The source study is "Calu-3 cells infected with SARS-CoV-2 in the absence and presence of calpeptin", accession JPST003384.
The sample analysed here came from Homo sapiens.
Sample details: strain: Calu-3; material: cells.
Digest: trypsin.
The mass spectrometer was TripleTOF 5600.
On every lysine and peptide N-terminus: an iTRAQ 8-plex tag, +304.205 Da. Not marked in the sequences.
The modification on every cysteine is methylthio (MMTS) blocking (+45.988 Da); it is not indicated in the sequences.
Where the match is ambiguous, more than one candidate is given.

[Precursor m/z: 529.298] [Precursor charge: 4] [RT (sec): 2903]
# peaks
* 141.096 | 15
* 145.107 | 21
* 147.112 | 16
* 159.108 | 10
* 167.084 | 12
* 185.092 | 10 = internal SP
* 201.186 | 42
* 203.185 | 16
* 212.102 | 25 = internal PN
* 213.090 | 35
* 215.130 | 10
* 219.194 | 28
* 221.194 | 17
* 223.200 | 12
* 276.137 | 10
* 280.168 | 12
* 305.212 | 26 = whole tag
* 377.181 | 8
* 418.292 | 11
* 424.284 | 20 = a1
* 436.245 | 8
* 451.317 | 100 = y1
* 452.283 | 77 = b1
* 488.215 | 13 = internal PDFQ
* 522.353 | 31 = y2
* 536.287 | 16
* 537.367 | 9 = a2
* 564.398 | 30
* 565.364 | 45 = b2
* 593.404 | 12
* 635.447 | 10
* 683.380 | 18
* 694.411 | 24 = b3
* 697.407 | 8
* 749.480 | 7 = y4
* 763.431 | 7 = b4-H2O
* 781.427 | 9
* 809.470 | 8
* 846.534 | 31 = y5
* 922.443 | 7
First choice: FLESPDFQPNIAK
Chance of being right: 0.99
Not ruled out: nothing close
PTMs: only the fixed ones
Calculated monoisotopic mass: 2113.1669 Da
Share of listed intensity explained: 51%
Bond coverage: 7 of 12
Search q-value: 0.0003
Neutral mass: 2113.163 Da
Stretches of unproven order: S4-Q8, N10-I11